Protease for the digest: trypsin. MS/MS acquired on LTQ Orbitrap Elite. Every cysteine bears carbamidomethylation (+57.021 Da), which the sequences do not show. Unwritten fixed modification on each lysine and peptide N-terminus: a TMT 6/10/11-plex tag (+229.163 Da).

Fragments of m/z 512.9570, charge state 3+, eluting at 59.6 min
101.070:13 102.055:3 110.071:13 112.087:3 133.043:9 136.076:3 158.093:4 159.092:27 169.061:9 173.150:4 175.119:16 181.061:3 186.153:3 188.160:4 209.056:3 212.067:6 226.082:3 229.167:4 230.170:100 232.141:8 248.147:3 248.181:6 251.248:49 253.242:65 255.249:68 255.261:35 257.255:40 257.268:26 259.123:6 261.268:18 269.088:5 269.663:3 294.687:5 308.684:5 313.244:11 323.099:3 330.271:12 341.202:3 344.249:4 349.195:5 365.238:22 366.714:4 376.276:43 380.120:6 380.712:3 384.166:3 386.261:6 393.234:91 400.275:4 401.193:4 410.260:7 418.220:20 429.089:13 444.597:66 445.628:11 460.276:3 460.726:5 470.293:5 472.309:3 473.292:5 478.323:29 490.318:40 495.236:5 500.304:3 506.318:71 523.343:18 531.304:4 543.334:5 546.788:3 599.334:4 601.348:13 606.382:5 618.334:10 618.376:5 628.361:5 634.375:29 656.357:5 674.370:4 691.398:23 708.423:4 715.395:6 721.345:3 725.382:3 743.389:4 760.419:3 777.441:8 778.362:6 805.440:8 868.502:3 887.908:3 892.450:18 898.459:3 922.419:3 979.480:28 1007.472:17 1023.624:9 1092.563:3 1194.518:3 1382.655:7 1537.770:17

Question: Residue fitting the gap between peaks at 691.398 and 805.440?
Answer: Difference 114.042, in line with asparagine (N) (residue mass 114.043).

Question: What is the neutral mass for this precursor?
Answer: 1535.849 Da, calculated as (m/z − 1.00728) × 3.

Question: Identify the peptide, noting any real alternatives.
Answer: YIQGNNQNK (prob. 99%)

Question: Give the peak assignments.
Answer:
376.276 y1 +K
490.318 y2 +N
618.376 y3 +Q
366.714 y4^2+ +N
393.234 b1 +Y
506.318 b2 +I
634.375 b3 +Q
691.398 b4 +G
805.440 b5 +N
472.309 y2-H2O
473.292 y2-NH3
601.348 y3-NH3
715.395 y4-NH3
674.370 b4-NH3
365.238 a1
478.323 a2
606.382 a3
777.441 a5
101.070 imm(Q)
136.076 imm(Y)
230.170 intact tag

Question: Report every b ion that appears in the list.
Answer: b1, b2, b3, b4 and b5.